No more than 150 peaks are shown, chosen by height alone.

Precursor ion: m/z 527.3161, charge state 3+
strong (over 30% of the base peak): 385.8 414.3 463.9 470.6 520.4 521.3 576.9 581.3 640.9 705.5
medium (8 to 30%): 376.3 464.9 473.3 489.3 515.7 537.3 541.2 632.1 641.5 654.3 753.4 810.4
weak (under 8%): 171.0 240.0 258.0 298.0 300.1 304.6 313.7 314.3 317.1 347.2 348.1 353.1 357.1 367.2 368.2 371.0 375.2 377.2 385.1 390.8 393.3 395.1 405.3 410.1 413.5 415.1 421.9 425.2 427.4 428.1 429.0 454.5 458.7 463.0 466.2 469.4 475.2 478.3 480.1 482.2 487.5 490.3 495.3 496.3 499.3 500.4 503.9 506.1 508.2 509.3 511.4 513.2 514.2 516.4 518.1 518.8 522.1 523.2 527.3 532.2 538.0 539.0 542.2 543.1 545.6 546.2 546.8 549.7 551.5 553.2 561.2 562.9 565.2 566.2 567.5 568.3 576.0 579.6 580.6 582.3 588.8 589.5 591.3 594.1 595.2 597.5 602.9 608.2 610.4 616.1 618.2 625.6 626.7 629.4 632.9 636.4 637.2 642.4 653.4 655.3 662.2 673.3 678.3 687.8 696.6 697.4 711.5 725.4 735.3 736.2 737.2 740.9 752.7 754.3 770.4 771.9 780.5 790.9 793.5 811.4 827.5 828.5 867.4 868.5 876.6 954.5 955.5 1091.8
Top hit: GLEQLLVGGSHLK(tmt) [99%]
Elemental formula: C68[13C]4H123N18[15N]O20
Monoisotopic mass: 1578.9296 Da
Backbone bonds with an ion: 11 of 12
Source protein: Collagen alpha-1(VI) chain (COL6A1, P12109)
Position in protein: 136-148
Order taken from the database: G1-L2
Peaks accounted for: 171.0 [b2]; 300.1 [b3]; 313.7 [y3²⁺]; 357.1 [y4²⁺]; 376.3 [y1]; 377.2 [y1 M+1]; 385.8 [y5²⁺]; 414.3 [y6²⁺]; 428.1 [b4]; 429.0 [b4 M+1]; 463.9 [y7²⁺]; 470.6 [y11³⁺]; 489.3 [y2]; 490.3 [y2 M+1]; 513.2 [a5]; 520.4 [y8²⁺]; 537.3 [b11-H2O²⁺]; 541.2 [b5]; 542.2 [b5 M+1]; 546.2 [b11²⁺]; 576.9 [y9²⁺]; 602.9 [b12²⁺]; 640.9 [y10²⁺]; 654.3 [b6]; 655.3 [b6 M+1]; 705.5 [y11²⁺]; 810.4 [b8]; 811.4 [b8 M+1]; 954.5 [b10]; 955.5 [b10 M+1]

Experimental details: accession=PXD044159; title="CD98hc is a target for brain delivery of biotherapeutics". The specimen is from Homo sapiens. The sample was digested using trypsin. Measured on Orbitrap Fusion (CID). MS2 resolution: low (0.5 m/z tolerance).